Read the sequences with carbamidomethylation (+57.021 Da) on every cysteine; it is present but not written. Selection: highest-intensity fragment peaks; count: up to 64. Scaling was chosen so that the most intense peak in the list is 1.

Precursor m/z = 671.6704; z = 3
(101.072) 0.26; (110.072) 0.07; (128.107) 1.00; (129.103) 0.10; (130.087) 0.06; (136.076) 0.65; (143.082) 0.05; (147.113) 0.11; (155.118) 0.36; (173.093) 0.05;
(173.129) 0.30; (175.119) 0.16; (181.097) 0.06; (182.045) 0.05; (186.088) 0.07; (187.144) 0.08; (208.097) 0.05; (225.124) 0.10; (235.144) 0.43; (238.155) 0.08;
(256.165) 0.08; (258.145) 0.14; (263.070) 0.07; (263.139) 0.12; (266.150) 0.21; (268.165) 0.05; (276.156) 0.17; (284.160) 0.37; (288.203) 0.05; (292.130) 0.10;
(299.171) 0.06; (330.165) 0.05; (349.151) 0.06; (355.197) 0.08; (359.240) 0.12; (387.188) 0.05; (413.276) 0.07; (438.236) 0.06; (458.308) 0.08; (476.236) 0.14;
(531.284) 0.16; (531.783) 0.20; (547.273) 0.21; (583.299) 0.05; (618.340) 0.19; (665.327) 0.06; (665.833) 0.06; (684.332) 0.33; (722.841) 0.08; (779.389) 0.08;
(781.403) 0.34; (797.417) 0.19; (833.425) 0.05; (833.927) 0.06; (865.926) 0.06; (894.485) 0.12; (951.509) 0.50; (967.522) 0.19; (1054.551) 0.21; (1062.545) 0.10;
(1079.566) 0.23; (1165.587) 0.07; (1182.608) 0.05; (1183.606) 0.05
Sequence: [+42.0106]-LQATLDM[+15.9949]QSGIIHAAEEK [highly likely, 85%]
Modified residues: acetylation on the N-terminus and oxidation on M7; Elemental formula: C85H141N23O31S; Theoretical neutral mass: 2011.9885 Da; Mass error: +0.5 ppm; Intensity explained: 48%; Taxon: Homo sapiens
Identified fragments: Q immonium = 101.07, H immonium = 110.07, a1 = 128.11, y1-H2O = 129.10, y1-NH3 = 130.09, int. AA = 143.08, y1 = 147.11, int. AT = 173.09, a2 = 256.17, y2-H2O = 258.15, int. DM[+15.9949] = 263.07, b2-H2O = 266.15, y2 = 276.16, b2 = 284.16, int. TLD = 330.17, b3 = 355.20, y3-H2O = 387.19, b4-H2O = 438.24, y4 = 476.24, y5 = 547.27, y11-NH3++ = 583.30, y12++ = 665.33, y12++ M+1 = 665.83, y6 = 684.33, y13++ = 722.84, y14++ = 779.39, y7 = 797.42, y9 = 967.52, y10 = 1054.55, y11-NH3 = 1165.59, y11 = 1182.61, y11 M+1 = 1183.61

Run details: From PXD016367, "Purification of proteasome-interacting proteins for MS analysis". Derived from Homo sapiens. The study screens for proteins that interact with the proteasome in human HCT116 cells. Cells with an endogenous PSMD6-EGFP-3xFLAG knock-in and untagged wild-type cells were formaldehyde cross-linked, and proteasome complexes were affinity-purified with anti-FLAG beads for LC-MS/MS, with wild type as the background control. Recorded for this sample: strain: HCT116; material: cells; genotype: PSMD6-EGFP-3xFLAG knock-in (homozygous); treatment: formaldehyde cross-linking 0.2%; extract: anti-FLAG pull-down, FLAG peptide elution. enzyme=trypsin. Acquisition: HCD on Q Exactive.